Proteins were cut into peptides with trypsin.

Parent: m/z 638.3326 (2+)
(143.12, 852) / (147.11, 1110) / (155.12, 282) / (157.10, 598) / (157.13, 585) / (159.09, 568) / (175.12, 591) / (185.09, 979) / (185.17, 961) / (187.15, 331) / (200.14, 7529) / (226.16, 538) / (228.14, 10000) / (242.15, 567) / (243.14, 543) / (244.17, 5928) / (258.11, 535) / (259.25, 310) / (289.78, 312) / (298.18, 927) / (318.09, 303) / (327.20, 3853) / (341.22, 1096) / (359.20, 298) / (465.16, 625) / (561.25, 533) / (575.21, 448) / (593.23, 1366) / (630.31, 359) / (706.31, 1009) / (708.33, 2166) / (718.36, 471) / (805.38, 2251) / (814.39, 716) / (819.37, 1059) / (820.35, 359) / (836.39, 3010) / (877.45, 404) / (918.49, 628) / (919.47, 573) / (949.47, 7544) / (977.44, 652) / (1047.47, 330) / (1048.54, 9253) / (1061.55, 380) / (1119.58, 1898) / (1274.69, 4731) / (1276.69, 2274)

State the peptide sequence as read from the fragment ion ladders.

Precursor record: m/z 638.3326 | charge 2+ | neutral mass 1274.651 Da.

The y series is read from the C-terminus and starts from water plus a proton (19.018):
y1 147.11: +128.09 = K
y2 244.17: +97.06 = P
y3 359.20: +115.03 = D
y5 561.25: +202.05 = a gap (could be D + S, in either order)
y6 708.33: +147.08 = F
y7 836.39: +128.06 = Q
y8 949.47: +113.08 = L/I
y9 1048.54: +99.07 = V
y10 1119.58: +71.04 = A
Intact peptide (MH+) less the final y ion: 156.08 = V with the terminal +57.02

Take a proton (1.007) as the start and read the b series from the N-terminus:
b1 157.10: +156.09 = V with the terminal +57.02
b2 228.14: +71.04 = A
b3 327.20: +99.06 = V

Result: [Carbamidomethyl]-VAVLQF(202.05 Da)DPK, incomplete where a mass is shown. Mass does not tell L from I, so L stands for either.

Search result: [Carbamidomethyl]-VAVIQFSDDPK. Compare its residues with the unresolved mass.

202.05 = SD (calculated 202.059)
Whole peptide: calculated 1274.651 Da, measured 1274.651.

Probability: 85%
Matched peaks: y_1 = 147.11, b_1 = 157.10, a_2 = 200.14, y_2-H2O = 226.16, b_2 = 228.14, internal IQ = 242.15, y_2 = 244.17, b_3 = 327.20, internal VIQ = 341.22, y_3 = 359.20, internal FSDD = 465.16, y_5 = 561.25, y_6 = 708.33, y_7-NH3 = 819.37, y_7 = 836.39, y_8 = 949.47, y_9 = 1048.54, y_10 = 1119.58